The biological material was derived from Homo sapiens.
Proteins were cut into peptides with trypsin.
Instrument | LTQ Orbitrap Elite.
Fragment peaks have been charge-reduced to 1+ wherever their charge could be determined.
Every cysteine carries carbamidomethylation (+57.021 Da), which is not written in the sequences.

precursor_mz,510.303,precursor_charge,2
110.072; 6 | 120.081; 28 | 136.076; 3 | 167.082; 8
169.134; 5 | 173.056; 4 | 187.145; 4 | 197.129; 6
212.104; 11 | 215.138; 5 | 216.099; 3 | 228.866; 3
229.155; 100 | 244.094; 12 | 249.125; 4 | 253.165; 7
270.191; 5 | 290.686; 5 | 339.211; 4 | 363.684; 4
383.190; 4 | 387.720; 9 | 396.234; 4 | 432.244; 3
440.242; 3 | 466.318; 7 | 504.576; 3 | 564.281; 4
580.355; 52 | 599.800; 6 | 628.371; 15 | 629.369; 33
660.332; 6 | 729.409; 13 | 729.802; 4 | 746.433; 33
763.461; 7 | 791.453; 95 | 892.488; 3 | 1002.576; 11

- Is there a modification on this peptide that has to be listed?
  No reportable modification.

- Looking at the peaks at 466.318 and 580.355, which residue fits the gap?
  Gap: 114.037 | Match: asparagine (N) | Residue mass: 114.043

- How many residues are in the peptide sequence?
  It contains 9 residues.

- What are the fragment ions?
    229.16 y2 +PL
  440.24 y4 +PN
  270.19 b2 +LR
  466.32 b4 +PV
  580.36 b5 +N
  290.69 b5++
  339.21 b6++ +P
  791.45 b7 +N
  396.23 b7++
  253.17 b2-NH3
  387.72 b7-NH3++
  763.46 a7
  169.13 internal PV-CO
  197.13 internal PV
  212.10 internal NP

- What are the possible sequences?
  LRPVNPNPL (probable, 95%)

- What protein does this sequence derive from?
  RNA-binding protein FXR2 (FXR2, P51116), residues 122 to 130.

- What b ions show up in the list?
  b2, b4, b5, b6 and b7.